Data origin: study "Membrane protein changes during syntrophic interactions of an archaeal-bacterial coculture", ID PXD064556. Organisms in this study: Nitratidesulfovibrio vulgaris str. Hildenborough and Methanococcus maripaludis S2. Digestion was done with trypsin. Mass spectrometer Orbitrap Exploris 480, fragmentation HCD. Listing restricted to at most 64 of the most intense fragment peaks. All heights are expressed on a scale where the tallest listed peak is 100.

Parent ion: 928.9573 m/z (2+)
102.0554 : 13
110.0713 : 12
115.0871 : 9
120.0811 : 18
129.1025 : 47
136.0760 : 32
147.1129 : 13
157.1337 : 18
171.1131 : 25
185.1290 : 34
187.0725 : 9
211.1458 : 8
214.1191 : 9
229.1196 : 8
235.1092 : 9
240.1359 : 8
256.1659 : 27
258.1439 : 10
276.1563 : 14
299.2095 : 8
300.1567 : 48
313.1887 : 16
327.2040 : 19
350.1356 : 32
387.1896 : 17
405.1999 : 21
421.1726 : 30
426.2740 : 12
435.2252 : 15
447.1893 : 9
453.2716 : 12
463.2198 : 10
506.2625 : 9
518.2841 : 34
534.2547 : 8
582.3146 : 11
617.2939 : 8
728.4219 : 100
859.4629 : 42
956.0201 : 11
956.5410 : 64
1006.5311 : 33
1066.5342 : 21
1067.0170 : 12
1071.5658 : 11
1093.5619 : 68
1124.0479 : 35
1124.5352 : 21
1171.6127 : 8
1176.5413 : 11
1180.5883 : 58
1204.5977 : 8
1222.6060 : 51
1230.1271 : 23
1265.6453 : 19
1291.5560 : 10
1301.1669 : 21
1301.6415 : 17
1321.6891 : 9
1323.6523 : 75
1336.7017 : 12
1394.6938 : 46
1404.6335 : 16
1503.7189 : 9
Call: IGEYATESFMPILEEK
Confidence in the match: confident, 99%
Modifications: none; Elemental formula: C84H129N17O28S; Precursor mass error: +4.7 ppm; Intensity explained: 60%; Bonds covered: 13 of 15; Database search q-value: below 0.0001; Protein: Peptide chain release factor subunit 1 (prf1, P61731); Organism: Methanococcus maripaludis; Observed mass: 1855.900 Da; Stretches of unproven order: I1-G2, P11-I12
Identified fragments:
mz,ion
102.06,imm. E
120.08,imm. F
129.10,y1-H2O+
136.08,imm. Y
147.11,y1+
171.11,b2+
187.07,internal GE
211.15,internal PI
235.11,internal YA
258.14,y2-H2O+
276.16,y2+
300.16,b3+
350.14,internal GEY
387.19,y3-H2O+
405.20,y3+
421.17,internal GEYA
435.23,a4+
453.27,internal PILE
463.22,b4+
506.26,a5+
518.28,y4+
534.25,b5+
582.31,internal PILEE
617.29,b6-H2O+
728.42,y6+
859.46,y7+
1006.53,y8+
1093.56,y9+
1204.60,y10-H2O+
1222.61,y10+
1323.65,y11+
1394.69,y12+